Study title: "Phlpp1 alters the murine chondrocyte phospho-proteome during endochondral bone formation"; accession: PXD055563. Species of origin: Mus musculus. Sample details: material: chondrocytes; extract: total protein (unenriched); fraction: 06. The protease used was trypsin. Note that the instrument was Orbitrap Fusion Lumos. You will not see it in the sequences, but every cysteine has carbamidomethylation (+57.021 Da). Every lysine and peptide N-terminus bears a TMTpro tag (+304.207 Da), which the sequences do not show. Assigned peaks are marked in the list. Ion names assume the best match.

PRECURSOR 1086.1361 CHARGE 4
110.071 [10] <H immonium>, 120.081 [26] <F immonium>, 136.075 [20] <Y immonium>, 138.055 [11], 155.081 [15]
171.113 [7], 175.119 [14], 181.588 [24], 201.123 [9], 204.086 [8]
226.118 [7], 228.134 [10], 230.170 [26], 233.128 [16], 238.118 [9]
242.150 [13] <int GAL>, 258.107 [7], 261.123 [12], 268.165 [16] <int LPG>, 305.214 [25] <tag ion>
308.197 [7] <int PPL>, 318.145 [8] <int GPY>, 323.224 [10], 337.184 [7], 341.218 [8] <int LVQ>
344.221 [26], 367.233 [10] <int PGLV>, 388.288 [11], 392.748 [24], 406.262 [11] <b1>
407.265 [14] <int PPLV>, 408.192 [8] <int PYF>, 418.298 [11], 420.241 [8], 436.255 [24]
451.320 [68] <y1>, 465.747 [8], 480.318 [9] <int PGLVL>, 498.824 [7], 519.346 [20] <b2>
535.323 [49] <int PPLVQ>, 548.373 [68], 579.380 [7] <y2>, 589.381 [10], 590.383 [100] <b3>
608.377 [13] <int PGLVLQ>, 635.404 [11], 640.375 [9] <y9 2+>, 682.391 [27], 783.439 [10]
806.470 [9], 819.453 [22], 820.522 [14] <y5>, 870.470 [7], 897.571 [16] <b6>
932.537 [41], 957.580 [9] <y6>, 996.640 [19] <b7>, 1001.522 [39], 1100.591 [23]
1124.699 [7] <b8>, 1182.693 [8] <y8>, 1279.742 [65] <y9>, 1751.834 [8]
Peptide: TLAPPLVQITGPYFPTLPGLVLQVLEPPQHGALQK (90%)
Mods: only the fixed ones
Elemental formula: C193[13C]14H332N44[15N]4O52
Calculated mass: 4340.5161 Da
Matched intensity: 50%
Bond coverage: 12 of 34
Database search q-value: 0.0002
Protein's organism: Mus musculus
Observed mass: 4340.515 Da
Residues whose order the peaks leave open: P4-L6, I9-E26, P28-Q29, G31-L33